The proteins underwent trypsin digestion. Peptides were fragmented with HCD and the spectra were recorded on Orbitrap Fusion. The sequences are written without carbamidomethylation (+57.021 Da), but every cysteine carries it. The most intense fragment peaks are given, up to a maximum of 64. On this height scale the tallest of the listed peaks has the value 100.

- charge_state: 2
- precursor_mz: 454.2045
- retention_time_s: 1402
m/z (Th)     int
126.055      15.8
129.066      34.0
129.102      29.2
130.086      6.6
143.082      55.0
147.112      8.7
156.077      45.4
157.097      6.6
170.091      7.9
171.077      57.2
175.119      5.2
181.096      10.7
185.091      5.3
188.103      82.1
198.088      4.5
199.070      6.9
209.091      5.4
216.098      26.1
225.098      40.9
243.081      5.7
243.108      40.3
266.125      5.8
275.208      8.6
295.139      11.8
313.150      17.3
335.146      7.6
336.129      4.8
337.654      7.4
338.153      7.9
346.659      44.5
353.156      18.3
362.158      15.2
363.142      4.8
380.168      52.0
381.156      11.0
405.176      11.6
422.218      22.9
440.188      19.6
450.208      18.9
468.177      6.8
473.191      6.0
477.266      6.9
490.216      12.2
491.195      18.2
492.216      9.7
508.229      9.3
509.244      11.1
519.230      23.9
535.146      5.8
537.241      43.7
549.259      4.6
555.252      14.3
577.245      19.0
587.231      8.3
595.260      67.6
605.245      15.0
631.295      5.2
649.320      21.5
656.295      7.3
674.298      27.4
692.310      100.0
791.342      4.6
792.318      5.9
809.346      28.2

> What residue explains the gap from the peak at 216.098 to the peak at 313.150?
Spacing 97.052 -> proline (P), residue mass 97.053.

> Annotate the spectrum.
  156.077 y(1)
  243.108 y(2)
  380.168 y(3)
  508.229 y(4)
  595.260 y(5)
  692.310 y(6)
  346.659 y(6)++
  216.098 b(2)
  313.150 b(3)
  225.098 y(2)-H2O
  362.158 y(3)-H2O
  490.216 y(4)-H2O
  491.195 y(4)-NH3
  577.245 y(5)-H2O
  674.298 y(6)-H2O
  337.654 y(6)-H2O++
  198.088 b(2)-H2O
  199.070 b(2)-NH3
  295.139 b(3)-H2O
  188.103 a(2)
  157.097 internal PS-CO
  185.091 internal PS
  266.125 internal QH
  335.146 internal SQH-H2O
  353.156 internal SQH
  440.188 internal SQHS
  450.208 internal PSQH
  537.241 internal PSQHS

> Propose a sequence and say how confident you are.
NTPSQHSH (0.99)